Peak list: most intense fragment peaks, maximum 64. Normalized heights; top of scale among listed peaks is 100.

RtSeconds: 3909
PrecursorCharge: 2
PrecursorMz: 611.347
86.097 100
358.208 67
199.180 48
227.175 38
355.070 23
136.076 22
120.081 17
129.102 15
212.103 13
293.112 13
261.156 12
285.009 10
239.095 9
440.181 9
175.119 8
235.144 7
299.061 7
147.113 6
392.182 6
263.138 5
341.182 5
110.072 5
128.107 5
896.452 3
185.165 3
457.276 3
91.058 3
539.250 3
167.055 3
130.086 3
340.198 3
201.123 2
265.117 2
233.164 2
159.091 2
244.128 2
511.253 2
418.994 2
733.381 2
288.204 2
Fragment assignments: y1 147.11; y2 261.16; y3 358.21; y4 457.28; y6 733.38; y7 896.45; b2 227.18; y1-H2O 129.10; y1-NH3 130.09; y2-NH3 244.13; y3-H2O 340.20; y3-NH3 341.18; a2 199.18; internal-PN 212.10; internal-VY-CO 235.14; internal-VY 263.14; internal-YE-CO 265.12; internal-YE 293.11; internal-VYE 392.18; internal-YEF 440.18; internal-VYEF 539.25; imm. L/I 86.10; imm. F 120.08; imm. Y 136.08
Peptide candidates:
- ILVYEFVPNK - more likely than not, 70%
- LLVYEFVPNK - less likely, 25%
The sequence fits with Ile and with Leu.

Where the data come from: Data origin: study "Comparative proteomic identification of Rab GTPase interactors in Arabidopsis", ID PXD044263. The origin of the sample is Arabidopsis thaliana. The study sought candidate interactors of post-Golgi Rab GTPases in Arabidopsis roots. GFP-tagged RAB-A5c, RAB-A2a and RAB-G3f were pulled down with anti-GFP beads from crosslinked microsomes, with untagged wild-type Col-0 plants as control, about three replicates per line. Interactor lists were ranked by comparing the proteomes. The sample: strain: Col-0; material: roots; treatment: naphthyl acetic acid; dose: 5 µM; time: 3 days after treatment (17 days growth); medium: 0.3x Murashige and Skoog, 1% sucrose, liquid; extract: anti-GFP co-immunoprecipitation of crosslinked microsomes. The peptides come from proteins digested with trypsin. MS used: Q Exactive.